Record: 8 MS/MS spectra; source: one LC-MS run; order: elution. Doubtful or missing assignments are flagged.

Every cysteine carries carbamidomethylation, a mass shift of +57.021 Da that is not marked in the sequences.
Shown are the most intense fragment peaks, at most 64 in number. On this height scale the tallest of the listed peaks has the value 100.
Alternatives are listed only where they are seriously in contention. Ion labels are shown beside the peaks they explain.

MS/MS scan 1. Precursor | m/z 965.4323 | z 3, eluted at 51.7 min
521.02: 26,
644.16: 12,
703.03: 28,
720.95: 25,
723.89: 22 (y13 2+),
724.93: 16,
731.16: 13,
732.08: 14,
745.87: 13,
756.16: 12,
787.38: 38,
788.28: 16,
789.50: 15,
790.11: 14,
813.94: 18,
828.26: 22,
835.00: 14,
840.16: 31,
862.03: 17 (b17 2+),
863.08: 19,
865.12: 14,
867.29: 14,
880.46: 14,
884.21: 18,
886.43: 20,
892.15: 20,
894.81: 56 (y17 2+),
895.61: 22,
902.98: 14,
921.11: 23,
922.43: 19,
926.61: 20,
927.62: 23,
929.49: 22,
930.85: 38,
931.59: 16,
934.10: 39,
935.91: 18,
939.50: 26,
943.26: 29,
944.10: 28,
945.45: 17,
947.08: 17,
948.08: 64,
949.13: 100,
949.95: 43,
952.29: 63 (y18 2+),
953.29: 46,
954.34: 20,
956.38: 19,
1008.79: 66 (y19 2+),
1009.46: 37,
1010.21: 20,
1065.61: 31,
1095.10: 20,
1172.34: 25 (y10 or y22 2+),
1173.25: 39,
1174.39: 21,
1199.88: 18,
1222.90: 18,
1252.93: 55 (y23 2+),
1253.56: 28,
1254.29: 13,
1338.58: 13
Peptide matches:
1. GYGLCTNIINGGVECGGNGPDDRVEDR [good]
Modified residues: only the fixed ones | Molecular formula: C116H184N38O45S2 | Theoretical neutral mass: 2893.2719 Da | Measured neutral mass: 2893.275 Da

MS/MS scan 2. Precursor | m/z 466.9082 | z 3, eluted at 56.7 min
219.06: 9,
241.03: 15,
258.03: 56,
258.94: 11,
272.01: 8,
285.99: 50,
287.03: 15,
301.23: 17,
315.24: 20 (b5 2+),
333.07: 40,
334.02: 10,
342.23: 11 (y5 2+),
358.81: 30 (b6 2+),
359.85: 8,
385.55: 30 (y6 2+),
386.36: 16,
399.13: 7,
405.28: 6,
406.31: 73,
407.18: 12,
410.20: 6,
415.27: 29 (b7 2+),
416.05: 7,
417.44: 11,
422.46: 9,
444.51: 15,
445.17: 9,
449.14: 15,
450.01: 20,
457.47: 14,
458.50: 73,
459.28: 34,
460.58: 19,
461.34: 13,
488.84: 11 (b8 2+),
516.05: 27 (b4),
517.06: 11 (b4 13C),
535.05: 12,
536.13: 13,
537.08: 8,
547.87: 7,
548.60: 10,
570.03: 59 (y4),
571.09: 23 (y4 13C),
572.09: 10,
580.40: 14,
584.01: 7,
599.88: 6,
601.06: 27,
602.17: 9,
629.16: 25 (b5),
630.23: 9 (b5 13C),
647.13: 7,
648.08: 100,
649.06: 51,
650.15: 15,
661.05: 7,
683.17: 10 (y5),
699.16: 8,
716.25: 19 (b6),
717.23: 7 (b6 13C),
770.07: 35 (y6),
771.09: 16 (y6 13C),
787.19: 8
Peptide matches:
1. RPDFISIFM(ox)EK [good]
Modified residues: oxidation on M9 | Molecular formula: C64H99N15O18S | Theoretical neutral mass: 1397.7013 Da | Measured neutral mass: 1397.703 Da

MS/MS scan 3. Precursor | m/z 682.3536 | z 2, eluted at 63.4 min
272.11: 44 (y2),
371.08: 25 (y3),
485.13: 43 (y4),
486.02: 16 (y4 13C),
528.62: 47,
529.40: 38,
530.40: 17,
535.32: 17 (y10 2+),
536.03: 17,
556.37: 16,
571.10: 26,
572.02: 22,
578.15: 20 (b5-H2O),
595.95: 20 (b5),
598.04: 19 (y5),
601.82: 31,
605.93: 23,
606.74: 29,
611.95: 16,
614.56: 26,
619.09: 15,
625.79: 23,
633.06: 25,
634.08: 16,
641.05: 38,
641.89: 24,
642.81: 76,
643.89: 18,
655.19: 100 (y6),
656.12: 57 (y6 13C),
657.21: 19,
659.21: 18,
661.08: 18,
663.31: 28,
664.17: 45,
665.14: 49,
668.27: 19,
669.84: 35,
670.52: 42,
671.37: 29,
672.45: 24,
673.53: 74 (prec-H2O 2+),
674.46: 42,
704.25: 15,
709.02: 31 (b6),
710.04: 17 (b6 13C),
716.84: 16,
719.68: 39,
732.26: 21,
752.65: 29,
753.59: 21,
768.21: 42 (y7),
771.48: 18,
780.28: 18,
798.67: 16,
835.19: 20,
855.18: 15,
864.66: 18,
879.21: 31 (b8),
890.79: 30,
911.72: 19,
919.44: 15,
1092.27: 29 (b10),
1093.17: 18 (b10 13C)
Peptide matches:
1. FFDN(deam)AIGINVPR [good]
Modified residues: deamidation on N4 | Molecular formula: C63H94N16O18 | Theoretical neutral mass: 1362.6932 Da | Measured neutral mass: 1362.693 Da

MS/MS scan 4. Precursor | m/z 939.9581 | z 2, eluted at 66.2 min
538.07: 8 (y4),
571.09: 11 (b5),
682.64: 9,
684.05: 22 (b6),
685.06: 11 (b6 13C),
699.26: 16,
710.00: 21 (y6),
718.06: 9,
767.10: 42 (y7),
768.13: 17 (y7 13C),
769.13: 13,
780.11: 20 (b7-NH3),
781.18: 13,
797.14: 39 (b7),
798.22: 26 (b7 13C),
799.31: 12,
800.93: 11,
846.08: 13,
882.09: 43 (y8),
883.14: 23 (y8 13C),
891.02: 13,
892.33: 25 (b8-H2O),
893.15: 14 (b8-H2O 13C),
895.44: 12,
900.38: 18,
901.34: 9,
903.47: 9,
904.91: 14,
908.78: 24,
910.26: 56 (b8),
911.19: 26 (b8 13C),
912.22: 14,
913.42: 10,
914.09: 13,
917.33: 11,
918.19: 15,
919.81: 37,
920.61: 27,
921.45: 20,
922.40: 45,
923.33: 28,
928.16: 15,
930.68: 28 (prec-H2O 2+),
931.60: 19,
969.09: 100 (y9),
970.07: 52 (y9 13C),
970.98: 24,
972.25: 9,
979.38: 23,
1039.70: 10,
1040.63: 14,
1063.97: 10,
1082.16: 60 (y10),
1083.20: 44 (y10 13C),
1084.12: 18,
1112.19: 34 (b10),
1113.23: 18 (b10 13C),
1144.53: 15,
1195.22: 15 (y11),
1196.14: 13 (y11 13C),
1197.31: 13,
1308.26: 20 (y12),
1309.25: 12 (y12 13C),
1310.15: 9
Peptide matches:
1. INDEVLLLSDGN(deam)GDFTR [good]
Modified residues: deamidation on N12 | Molecular formula: C80H127N21O31 | Theoretical neutral mass: 1877.9007 Da | Measured neutral mass: 1877.902 Da

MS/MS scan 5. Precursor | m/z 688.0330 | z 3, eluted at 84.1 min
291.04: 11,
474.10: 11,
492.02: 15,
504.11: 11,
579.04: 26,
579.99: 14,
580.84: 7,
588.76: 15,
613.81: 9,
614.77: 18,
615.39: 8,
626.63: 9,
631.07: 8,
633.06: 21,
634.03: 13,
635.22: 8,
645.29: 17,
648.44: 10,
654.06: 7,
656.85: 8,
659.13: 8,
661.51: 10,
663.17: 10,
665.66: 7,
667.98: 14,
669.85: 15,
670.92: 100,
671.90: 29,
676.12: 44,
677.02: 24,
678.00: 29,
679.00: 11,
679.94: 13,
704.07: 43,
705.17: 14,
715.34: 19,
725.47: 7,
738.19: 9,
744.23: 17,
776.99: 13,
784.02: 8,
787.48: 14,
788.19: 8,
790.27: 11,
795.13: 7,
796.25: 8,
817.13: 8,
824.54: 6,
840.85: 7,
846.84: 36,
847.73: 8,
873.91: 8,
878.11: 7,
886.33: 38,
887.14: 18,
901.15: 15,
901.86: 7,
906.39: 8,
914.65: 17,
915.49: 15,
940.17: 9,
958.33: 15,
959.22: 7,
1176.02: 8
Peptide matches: not identified
Measured neutral mass: 2061.077 Da

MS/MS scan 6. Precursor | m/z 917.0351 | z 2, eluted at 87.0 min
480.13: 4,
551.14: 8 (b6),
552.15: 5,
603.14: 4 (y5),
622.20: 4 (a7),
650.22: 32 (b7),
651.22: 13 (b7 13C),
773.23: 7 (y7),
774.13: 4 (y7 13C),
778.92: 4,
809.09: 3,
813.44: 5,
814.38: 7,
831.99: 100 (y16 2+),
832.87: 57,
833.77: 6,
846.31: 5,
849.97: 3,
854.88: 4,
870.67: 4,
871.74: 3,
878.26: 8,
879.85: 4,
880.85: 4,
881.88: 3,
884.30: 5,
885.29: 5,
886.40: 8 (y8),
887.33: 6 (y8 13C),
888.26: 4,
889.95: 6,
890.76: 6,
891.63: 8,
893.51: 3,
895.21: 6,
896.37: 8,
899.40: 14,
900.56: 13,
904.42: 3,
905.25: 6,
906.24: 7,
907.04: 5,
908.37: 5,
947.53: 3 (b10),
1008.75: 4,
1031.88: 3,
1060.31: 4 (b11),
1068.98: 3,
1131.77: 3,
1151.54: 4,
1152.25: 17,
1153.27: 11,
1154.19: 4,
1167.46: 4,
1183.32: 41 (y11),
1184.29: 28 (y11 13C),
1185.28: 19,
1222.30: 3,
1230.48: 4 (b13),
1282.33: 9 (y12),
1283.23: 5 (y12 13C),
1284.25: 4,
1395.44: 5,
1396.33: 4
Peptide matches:
1. AVPGILVPEALGLGNWVK [tentative]
2. AVPGIIVPEALGLGNWVK [speculative]
Measured neutral mass: 1832.056 Da

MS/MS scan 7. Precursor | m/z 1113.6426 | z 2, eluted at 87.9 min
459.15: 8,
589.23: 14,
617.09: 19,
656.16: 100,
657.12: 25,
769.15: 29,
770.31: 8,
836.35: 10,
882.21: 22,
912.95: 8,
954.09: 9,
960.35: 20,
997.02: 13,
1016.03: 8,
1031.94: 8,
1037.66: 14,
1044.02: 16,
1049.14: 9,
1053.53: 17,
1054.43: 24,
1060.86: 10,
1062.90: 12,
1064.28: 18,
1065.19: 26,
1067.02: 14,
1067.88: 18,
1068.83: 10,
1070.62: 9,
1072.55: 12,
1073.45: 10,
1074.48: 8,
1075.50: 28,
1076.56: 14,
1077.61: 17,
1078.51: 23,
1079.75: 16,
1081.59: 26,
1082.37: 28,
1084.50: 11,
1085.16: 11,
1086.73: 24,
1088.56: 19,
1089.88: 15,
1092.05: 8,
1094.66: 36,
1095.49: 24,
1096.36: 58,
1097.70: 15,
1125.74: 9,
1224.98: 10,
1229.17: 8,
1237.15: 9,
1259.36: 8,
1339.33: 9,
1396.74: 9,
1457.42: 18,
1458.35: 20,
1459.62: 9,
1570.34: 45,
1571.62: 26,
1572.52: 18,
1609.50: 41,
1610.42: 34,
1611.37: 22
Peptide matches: no reliable match
Measured neutral mass: 2225.271 Da

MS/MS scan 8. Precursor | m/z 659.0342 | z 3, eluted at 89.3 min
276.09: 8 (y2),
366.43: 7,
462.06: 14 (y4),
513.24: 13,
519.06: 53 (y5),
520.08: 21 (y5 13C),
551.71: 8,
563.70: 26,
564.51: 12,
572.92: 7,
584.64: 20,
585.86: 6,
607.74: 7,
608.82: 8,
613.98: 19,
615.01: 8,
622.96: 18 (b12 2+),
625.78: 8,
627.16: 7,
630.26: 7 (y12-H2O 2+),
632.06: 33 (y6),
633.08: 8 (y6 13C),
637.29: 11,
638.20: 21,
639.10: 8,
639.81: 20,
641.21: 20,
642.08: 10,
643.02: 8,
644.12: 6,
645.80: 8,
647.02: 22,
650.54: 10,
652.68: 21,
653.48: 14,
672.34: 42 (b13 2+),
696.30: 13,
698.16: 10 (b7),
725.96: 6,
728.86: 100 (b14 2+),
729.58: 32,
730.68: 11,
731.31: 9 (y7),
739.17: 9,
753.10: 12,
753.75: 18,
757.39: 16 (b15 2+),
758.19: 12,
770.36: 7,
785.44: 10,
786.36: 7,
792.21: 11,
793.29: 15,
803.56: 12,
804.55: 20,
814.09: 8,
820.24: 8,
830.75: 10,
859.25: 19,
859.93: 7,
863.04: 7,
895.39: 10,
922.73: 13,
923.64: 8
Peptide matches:
1. TTIVGLIFQDGVVLGADTR [good]
Modified residues: none | Molecular formula: C88H147N23O28 | Theoretical neutral mass: 1974.0786 Da | Measured neutral mass: 1974.081 Da

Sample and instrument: The protease here was trypsin. Which fragmentation method? CID. Expect fragment mass errors of up to 0.5 m/z.